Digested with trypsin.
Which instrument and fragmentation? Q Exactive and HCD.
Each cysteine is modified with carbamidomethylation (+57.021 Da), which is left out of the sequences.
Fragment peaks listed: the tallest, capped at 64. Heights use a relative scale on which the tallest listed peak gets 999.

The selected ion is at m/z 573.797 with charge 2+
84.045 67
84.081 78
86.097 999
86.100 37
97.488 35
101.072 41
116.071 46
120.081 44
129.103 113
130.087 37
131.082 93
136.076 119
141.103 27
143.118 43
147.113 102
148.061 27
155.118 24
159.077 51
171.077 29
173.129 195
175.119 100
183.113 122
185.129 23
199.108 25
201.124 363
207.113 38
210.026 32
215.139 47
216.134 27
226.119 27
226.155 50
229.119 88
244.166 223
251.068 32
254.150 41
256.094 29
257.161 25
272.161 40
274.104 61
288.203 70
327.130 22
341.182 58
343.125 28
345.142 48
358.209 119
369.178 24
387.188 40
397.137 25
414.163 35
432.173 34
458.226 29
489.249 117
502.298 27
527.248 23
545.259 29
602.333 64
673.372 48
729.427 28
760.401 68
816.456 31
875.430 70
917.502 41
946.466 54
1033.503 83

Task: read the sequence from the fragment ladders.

Precursor record: m/z 573.797 | charge 2+ | neutral mass 1145.579 Da.

y ions: C-terminus first, starting mass water plus a proton (19.018):
y1 147.113: +128.095 = K
y2 244.166: +97.053 = P
y3 358.209: +114.043 = N
y4 489.249: +131.040 = M
y5 602.333: +113.084 = L/I
y6 673.372: +71.039 = A
y7 760.401: +87.029 = S
y8 875.430: +115.029 = D
y9 946.466: +71.036 = A
y10 1033.503: +87.037 = S
Delta mass, final y ion to intact peptide (MH+): 113.08 = L/I

b ions: N-terminus first, starting mass one proton (1.007):
b2 201.124: +200.117 = a gap (could be L/I + S, or T + V, in either order)
b3 272.161: +71.037 = A
b4 387.188: +115.027 = D
b6 545.259: +158.071 = a gap (could be A + S, or G + T, in either order)

The peptide in the match is ISADSAIMNPK, at 1145.575 Da by calculation. The mass differences alone cannot distinguish L from I.

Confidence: 99%
Assignments: 84.08 = imm(K-NH3); 86.10 = imm(L/I); 129.10 = y(1)-H2O; 130.09 = y(1)-NH3; 131.08 = internal SA-CO; 147.11 = y(1); 159.08 = internal SA; 173.13 = a(2); 183.11 = b(2)-H2O; 185.13 = internal AI; 201.12 = b(2); 226.16 = y(2)-H2O; 244.17 = y(2); 254.15 = b(3)-H2O; 256.09 = internal SAD-H2O; 272.16 = b(3); 274.10 = internal SAD; 341.18 = y(3)-NH3; 345.14 = internal ADSA; 358.21 = y(3); 369.18 = b(4)-H2O; 387.19 = b(4); 489.25 = y(4); 527.25 = b(6)-H2O; 545.26 = b(6); 602.33 = y(5); 673.37 = y(6); 760.40 = y(7); 875.43 = y(8); 946.47 = y(9); 1033.50 = y(10)